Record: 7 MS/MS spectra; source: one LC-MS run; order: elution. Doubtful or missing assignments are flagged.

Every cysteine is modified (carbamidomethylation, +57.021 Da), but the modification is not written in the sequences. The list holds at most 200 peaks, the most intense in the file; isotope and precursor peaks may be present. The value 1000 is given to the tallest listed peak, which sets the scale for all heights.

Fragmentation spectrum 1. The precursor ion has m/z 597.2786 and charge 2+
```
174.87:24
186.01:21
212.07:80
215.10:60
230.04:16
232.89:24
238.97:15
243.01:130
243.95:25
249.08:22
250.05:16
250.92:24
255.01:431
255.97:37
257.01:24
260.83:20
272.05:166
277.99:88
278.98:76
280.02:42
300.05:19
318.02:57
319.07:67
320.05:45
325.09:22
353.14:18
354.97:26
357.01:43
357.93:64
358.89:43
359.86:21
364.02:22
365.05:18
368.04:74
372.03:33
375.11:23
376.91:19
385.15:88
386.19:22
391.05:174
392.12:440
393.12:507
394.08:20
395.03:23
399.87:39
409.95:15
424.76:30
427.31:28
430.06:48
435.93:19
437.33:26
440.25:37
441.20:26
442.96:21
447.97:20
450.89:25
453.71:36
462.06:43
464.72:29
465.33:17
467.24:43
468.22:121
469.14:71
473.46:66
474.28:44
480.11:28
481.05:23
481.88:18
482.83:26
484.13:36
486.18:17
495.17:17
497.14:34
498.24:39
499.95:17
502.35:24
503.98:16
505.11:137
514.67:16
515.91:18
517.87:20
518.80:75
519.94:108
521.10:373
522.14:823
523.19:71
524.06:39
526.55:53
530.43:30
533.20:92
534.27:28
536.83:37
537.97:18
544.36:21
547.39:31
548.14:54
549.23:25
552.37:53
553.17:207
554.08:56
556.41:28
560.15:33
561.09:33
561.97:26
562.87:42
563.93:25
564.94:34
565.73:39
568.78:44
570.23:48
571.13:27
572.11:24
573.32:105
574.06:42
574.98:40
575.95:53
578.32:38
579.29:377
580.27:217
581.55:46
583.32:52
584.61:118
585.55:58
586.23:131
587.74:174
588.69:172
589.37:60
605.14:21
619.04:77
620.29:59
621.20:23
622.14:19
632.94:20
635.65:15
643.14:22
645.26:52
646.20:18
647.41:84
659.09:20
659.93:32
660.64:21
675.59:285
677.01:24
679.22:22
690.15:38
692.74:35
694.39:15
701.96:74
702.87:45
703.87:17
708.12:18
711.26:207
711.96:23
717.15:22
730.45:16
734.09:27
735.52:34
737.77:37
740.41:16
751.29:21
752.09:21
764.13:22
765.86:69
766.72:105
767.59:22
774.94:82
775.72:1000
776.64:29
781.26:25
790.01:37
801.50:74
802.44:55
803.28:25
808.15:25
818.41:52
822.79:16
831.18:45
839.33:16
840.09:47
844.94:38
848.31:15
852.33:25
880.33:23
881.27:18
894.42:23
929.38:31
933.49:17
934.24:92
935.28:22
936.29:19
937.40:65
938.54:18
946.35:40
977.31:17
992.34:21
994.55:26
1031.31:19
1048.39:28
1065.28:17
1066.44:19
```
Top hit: unidentified

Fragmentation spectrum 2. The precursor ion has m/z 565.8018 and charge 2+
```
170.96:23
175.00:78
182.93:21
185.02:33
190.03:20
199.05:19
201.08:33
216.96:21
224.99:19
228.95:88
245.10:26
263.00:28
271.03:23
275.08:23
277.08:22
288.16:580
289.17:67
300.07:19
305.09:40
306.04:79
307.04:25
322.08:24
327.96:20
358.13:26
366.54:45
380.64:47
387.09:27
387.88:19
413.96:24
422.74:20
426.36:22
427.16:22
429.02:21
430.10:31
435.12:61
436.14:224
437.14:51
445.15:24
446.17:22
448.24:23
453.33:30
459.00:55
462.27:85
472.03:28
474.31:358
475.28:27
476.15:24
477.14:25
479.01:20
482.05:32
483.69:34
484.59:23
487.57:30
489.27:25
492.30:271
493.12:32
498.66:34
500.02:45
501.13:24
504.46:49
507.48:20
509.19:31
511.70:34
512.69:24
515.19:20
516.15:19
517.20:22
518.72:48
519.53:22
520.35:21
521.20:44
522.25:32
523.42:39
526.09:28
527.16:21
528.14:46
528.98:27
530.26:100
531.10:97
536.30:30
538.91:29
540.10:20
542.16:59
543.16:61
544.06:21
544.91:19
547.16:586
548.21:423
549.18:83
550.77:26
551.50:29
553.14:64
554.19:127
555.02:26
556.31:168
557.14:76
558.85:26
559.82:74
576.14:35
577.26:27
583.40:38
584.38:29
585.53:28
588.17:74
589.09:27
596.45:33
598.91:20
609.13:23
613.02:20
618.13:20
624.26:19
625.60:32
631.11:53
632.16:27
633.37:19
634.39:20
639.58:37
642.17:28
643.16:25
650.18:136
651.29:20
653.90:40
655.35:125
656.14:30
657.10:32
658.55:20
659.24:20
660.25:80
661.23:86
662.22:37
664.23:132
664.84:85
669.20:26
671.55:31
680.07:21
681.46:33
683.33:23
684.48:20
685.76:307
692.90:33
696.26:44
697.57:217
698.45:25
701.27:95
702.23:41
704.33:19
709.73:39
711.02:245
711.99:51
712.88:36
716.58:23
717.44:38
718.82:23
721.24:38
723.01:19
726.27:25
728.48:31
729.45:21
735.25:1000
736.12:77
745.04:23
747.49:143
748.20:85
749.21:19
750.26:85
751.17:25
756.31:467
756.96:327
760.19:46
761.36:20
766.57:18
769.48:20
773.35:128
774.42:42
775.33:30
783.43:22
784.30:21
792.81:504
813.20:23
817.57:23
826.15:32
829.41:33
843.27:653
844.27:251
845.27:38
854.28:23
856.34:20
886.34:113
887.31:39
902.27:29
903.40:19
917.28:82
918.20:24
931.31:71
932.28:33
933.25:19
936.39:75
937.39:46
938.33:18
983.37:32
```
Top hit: FPGQLNADLR (probable)
Elemental formula: C50H79N15O15
Explained intensity: 19%
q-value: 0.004
Assignments:
m/z 843.27: b(8)+
m/z 288.16: y(2)+
m/z 474.31: y(4)+
m/z 492.30: y(9)++
m/z 844.27: b(8)+ iso1
m/z 886.34: y(8)+
m/z 701.27: y(6)+
m/z 175.00: y(1)+
m/z 702.23: y(6)+ iso1
m/z 887.31: y(8)+ iso1
m/z 829.41: y(7)+
m/z 430.10: b(4)+
m/z 475.28: y(4)+ iso1
m/z 245.10: b(2)+

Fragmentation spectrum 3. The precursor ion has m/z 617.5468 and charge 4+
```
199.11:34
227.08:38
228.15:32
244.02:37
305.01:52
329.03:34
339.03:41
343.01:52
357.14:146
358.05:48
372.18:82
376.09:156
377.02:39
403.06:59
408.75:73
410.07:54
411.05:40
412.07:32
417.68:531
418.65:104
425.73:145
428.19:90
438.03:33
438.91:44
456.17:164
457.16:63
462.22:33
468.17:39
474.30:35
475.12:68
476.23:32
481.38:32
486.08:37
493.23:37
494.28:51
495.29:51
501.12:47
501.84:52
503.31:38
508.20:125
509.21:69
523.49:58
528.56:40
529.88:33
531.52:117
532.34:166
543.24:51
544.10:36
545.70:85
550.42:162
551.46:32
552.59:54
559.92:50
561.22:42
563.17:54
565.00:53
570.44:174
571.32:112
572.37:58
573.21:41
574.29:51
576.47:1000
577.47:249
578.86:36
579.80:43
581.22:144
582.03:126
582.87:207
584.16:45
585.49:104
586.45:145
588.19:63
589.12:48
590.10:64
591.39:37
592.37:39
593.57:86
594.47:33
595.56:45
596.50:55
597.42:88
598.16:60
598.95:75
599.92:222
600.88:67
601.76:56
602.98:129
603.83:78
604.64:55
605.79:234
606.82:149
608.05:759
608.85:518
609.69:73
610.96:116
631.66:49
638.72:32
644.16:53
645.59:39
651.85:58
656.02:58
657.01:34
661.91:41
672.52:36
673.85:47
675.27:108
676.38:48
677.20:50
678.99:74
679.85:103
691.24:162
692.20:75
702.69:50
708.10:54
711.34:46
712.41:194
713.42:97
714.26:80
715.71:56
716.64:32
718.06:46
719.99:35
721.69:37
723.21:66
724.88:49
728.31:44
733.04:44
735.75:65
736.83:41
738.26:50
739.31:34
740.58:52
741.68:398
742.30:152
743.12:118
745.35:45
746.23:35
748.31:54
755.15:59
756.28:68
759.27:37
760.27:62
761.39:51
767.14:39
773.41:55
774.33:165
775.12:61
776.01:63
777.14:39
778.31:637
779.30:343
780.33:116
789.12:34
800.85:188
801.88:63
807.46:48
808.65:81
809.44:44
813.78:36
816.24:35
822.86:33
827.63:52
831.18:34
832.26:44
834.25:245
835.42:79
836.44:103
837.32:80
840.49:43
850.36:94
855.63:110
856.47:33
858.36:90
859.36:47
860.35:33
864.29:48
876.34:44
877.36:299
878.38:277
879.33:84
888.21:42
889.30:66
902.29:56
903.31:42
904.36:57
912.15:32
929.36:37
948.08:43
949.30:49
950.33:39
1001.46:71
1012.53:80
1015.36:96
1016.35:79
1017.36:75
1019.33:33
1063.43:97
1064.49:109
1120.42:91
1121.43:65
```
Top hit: RSAGGSAGPGGATGGGIGGGDEPGSPAQGK (probable)
Elemental formula: C98H159N35O40
Explained intensity: 5%
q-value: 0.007
Assignments:
m/z 741.68: b(20)++ or y(8)+
m/z 599.92: b(16)++
m/z 550.42: y(12)++
m/z 428.19: b(11)++
m/z 372.18: b(4)+

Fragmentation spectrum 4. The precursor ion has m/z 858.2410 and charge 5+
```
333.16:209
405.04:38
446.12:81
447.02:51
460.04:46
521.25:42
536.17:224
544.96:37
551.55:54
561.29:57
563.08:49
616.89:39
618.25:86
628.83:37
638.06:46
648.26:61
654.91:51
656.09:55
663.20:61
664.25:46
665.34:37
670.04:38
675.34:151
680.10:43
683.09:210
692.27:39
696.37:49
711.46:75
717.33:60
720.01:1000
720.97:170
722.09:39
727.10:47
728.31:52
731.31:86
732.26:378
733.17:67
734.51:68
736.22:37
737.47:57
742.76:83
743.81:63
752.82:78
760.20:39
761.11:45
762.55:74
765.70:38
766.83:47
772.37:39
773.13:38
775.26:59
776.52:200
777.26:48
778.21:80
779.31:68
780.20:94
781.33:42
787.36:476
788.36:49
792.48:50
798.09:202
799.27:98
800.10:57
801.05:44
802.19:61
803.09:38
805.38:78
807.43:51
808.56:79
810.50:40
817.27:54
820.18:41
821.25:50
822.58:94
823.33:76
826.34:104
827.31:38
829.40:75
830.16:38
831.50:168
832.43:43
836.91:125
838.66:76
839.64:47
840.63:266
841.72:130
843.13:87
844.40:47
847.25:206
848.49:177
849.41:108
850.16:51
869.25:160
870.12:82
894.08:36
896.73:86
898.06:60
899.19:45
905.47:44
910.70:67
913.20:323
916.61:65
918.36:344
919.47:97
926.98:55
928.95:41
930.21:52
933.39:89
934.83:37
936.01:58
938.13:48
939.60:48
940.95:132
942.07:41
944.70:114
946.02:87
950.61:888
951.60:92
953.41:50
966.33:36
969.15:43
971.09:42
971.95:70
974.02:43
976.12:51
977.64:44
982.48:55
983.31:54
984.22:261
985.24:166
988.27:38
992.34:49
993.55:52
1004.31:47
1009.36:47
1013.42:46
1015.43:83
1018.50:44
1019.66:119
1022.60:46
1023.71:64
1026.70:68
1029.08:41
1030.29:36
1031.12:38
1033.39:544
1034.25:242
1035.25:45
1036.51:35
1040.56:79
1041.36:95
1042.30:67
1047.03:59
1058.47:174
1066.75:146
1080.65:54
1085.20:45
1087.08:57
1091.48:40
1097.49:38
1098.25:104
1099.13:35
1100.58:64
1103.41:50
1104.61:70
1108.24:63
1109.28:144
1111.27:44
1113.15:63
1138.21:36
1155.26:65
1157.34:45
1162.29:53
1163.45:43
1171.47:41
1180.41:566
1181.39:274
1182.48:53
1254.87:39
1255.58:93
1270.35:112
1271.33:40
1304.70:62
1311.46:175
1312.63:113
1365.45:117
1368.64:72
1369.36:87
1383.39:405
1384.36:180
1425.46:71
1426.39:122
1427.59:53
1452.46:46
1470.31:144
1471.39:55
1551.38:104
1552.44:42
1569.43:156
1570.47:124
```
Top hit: LQAIHLEGEKEIVIYQDDLEGDVQIPGPPTNVQASEVSR (probable)
Elemental formula: C187H300N50O65
Explained intensity: 19%
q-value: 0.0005
Assignments:
m/z 720.01: y(14)++
m/z 950.61: b(25)+++
m/z 787.36: b(14)++ or b(7)-H2O+
m/z 913.20: b(24)+++
m/z 840.63: y(16)++
m/z 776.52: y(7)+ or y(15)++
m/z 869.25: b(15)++
m/z 1066.75: b(29)+++
m/z 1255.58: b(22)++
m/z 805.38: b(7)+
m/z 648.26: y(6)+

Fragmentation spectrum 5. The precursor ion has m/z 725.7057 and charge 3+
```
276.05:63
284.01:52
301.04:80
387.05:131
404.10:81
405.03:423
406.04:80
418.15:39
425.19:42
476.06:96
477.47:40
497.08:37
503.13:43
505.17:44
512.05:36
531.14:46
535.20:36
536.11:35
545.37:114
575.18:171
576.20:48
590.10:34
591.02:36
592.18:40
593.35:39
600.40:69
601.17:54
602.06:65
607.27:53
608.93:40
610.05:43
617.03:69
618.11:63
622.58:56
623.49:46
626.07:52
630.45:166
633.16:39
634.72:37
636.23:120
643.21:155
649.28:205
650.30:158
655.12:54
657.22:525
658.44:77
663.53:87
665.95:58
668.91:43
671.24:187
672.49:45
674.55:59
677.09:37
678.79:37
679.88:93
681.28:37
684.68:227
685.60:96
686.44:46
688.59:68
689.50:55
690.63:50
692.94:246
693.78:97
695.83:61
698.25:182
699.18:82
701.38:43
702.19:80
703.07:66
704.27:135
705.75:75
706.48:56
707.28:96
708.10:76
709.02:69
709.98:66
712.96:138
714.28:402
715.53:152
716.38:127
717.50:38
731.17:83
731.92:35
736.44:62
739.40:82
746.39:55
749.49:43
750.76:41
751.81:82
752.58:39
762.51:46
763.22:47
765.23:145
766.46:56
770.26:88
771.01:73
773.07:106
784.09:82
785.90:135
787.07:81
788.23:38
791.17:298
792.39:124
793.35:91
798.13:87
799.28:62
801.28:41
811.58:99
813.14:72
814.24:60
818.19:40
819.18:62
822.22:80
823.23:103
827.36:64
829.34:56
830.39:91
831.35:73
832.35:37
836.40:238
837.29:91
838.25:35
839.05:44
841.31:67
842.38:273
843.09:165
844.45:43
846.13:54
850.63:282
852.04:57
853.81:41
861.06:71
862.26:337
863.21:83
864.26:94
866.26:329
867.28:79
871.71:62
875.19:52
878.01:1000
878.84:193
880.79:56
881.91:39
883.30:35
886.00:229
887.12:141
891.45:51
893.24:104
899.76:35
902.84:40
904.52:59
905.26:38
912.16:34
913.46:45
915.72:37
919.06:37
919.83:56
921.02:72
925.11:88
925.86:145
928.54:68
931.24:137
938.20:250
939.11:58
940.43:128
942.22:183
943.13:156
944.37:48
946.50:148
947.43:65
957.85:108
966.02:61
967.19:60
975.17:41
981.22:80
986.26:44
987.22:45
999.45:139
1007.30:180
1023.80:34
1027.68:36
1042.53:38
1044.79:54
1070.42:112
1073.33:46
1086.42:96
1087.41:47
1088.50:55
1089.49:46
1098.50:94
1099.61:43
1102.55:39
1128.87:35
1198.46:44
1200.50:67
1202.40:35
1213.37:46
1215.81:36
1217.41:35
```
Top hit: LGIPMSVLM[Oxidation]GANIASEVAEEK (favoured); or LGIPM[Oxidation]SVLMGANIASEVAEEK (outside chance)
The peaks do not settle the modification site.
Assignments, taking the likeliest candidate:
m/z 657.22: b(13)++
m/z 405.03: y(3)+
m/z 862.26: y(8)+
m/z 791.17: y(7)+
m/z 692.94: b(14)++
m/z 886.00: b(18)++
m/z 698.25: b(7)+
m/z 575.18: y(5)+
m/z 946.50: y(18)++
m/z 704.27: y(6)+
m/z 387.05: y(3)-H2O+
m/z 545.37: y(10)++
m/z 1086.42: b(11)+
m/z 476.06: y(4)+
m/z 863.21: y(8)+ iso1
m/z 739.40: y(14)++
m/z 699.18: b(7)+ iso1
m/z 406.04: y(3)+ iso1
m/z 276.05: y(2)+
m/z 576.20: y(5)+ iso1
m/z 1087.41: b(11)+ iso1

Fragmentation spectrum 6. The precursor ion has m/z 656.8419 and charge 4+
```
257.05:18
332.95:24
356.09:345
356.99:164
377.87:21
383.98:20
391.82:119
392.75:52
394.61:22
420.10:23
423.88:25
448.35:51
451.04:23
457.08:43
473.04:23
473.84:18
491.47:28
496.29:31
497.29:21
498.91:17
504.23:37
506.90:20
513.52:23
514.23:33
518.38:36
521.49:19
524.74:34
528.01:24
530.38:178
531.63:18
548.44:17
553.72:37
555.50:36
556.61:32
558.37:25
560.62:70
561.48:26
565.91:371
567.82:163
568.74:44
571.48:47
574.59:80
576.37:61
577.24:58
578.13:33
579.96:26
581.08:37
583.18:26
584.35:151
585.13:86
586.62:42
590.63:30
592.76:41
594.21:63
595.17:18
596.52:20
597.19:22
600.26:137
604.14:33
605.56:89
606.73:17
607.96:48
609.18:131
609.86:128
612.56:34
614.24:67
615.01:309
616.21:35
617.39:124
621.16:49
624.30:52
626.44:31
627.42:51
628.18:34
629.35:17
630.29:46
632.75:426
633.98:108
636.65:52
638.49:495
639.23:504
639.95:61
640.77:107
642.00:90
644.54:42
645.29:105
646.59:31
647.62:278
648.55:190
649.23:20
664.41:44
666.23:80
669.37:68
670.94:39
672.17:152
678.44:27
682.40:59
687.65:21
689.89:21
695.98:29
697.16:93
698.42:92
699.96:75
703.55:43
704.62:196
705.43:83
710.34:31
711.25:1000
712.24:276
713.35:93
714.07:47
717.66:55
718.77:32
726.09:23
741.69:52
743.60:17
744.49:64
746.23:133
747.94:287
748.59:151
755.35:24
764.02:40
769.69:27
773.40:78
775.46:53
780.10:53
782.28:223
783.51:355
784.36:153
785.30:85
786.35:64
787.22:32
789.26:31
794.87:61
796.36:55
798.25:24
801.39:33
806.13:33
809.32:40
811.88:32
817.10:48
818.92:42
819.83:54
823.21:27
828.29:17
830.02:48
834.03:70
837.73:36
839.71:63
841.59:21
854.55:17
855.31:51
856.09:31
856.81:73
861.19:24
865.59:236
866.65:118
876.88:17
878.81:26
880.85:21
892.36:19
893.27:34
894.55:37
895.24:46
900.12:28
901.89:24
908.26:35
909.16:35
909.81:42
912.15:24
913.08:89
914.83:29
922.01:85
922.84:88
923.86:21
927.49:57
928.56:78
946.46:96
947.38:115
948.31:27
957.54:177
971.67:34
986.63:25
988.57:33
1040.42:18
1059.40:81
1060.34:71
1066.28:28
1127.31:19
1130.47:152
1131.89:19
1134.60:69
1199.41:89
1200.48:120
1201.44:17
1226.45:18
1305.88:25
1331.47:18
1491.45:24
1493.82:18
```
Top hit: FGEGLLEAELASLCPAAIAPYYLR (secure)
Elemental formula: C121H186N28O35S
Explained intensity: 35%
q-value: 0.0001
Assignments:
m/z 711.25: y(5)+
m/z 565.91: b(11)++
m/z 783.51: y(14)++
m/z 356.09: y(5)++
m/z 747.94: y(13)++
m/z 712.24: y(5)+ iso1
m/z 865.59: b(17)++
m/z 782.28: y(6)+
m/z 704.62: y(12)++
m/z 530.38: b(10)++
m/z 957.54: b(19)++
m/z 567.82: y(10)++
m/z 1130.47: b(11)+
m/z 600.26: b(12)-H2O++ or b(6)-NH3+
m/z 746.23: b(7)+
m/z 609.18: b(12)++
m/z 617.39: b(6)+
m/z 391.82: y(6)++
m/z 946.46: b(9)+
m/z 913.08: b(18)-H2O++
m/z 1199.41: b(12)-H2O+
m/z 922.01: b(18)++
m/z 1059.40: b(10)+
m/z 666.23: b(13)++
m/z 1134.60: y(10)+
m/z 614.24: y(4)+
m/z 504.23: b(5)+

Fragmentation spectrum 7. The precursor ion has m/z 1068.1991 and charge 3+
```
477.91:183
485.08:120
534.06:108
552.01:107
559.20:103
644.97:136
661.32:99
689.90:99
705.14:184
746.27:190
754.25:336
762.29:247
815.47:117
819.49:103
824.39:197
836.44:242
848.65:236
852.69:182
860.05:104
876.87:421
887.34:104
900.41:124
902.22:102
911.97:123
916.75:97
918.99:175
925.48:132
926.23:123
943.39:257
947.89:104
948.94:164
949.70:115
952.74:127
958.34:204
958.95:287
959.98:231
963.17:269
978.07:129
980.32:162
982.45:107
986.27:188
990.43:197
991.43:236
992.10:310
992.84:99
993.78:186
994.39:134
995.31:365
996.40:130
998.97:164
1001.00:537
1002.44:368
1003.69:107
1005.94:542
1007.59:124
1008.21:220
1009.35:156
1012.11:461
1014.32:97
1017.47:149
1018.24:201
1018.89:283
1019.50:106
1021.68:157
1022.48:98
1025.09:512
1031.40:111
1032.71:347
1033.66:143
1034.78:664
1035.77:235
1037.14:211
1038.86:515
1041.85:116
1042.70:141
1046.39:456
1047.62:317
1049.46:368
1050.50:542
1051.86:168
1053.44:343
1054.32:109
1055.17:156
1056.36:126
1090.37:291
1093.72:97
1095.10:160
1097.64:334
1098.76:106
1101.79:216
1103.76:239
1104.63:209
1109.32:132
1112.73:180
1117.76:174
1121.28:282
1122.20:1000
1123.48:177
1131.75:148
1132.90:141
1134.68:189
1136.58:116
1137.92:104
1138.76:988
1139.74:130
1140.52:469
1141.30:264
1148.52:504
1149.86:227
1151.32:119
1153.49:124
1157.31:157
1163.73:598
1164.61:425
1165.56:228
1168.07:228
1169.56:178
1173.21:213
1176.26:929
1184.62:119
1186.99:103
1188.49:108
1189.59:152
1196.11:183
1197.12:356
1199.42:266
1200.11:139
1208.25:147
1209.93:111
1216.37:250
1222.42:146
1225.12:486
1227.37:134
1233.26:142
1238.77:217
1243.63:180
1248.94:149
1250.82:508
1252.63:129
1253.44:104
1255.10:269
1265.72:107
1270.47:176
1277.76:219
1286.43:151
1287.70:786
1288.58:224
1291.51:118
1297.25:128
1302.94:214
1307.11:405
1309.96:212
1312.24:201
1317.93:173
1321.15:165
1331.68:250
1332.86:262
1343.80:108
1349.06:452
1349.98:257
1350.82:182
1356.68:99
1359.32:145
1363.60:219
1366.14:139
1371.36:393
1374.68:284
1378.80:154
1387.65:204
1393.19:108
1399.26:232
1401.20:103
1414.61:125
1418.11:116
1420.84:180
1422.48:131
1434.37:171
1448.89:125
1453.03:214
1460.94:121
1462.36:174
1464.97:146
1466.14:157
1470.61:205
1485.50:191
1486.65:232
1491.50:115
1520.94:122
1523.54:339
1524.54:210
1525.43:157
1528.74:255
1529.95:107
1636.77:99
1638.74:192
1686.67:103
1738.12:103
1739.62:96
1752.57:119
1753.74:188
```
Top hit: LVGVGPEALGLQEFLDGGYFSGELYLDESK (probable)
Elemental formula: C147H220N32O48
Explained intensity: 12%
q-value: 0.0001
Assignments:
m/z 1287.70: y(11)+
m/z 1034.78: y(18)++
m/z 1225.12: b(24)++
m/z 1140.52: y(10)+
m/z 876.87: b(18)++
m/z 1307.11: b(25)++
m/z 1053.44: y(9)+
m/z 754.25: y(6)+
m/z 836.44: b(9)+
m/z 848.65: b(17)++
m/z 1288.58: y(11)+ iso1
m/z 1638.74: b(16)+
m/z 1134.68: b(12)+
m/z 1420.84: b(27)++
m/z 1054.32: y(9)+ iso1

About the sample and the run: Peptides were generated by digestion with trypsin. Peptide fragmentation: CID. Fragment m/z values are accurate only to about 0.5.